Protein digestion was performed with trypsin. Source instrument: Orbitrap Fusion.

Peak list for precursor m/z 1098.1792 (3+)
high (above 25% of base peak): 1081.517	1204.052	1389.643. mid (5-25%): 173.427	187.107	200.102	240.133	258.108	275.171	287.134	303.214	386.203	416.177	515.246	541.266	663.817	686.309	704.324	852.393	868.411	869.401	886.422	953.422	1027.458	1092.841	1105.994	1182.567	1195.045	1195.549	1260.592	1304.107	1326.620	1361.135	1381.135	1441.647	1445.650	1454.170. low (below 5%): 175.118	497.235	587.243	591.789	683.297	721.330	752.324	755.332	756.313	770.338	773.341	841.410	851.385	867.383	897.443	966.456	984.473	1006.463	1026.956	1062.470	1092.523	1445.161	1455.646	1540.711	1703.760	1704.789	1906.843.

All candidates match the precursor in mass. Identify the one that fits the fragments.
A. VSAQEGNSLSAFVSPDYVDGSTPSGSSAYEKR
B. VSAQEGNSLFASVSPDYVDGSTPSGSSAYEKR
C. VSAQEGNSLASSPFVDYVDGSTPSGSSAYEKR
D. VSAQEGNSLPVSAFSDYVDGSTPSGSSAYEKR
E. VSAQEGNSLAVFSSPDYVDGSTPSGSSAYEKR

D - VSAQEGNSLPVSAFSDYVDGSTPSGSSAYEKR.

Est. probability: 0.99
Fragment matches:
175.118,y1+
303.214,y2+
897.443,y8+
984.473,y9+
1081.517,y10+
541.266,y10++
1182.567,y11+
591.789,y11++
1326.620,y13+
663.817,y13++
1441.647,y14+
721.330,y14++
1540.711,y15+
1703.760,y16+
852.393,y16++
953.422,y18++
1026.956,y19++
1062.470,y20++
1105.994,y21++
1204.052,y23++
1260.592,y24++
1304.107,y25++
1361.135,y26++
1389.643,y27++
1454.170,y28++
187.107,b2+
386.203,b4+
515.246,b5+
686.309,b7+
773.341,b8+
886.422,b9+
1195.045,y23-H2O++
1195.549,y23-NH3++
1381.135,y27-NH3++
1445.161,y28-H2O++
1445.650,y28-NH3++
240.133,b3-H2O+
497.235,b5-H2O+
755.332,b8-H2O+
756.313,b8-NH3+
868.411,b9-H2O+
869.401,b9-NH3+
966.456,b10-NH3+
200.102,AQ internal
258.108,QE internal
287.134,SAQ internal
416.177,SAQE internal
1027.458,y19++ M+1